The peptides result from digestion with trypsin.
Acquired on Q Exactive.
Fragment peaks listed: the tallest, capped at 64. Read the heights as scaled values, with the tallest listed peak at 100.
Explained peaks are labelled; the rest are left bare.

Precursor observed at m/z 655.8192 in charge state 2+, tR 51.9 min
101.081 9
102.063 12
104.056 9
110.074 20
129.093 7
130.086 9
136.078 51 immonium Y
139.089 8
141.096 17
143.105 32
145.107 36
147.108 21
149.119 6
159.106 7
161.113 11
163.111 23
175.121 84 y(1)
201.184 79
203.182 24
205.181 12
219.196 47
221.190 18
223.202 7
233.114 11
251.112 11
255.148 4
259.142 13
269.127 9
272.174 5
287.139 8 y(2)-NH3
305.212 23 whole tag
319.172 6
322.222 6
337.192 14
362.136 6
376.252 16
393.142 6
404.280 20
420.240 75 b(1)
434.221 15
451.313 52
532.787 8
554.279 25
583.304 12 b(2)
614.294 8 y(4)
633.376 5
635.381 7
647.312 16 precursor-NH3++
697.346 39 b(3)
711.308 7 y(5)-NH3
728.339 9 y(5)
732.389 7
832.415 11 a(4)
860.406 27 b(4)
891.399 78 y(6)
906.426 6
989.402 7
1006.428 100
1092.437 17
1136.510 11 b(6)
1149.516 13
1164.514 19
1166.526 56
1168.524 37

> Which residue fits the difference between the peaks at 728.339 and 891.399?
A residue mass of 163.063, that of tyrosine (Y), matches the observed gap of 163.060.

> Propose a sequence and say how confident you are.
(itraq8)-DYNYFER (0.95)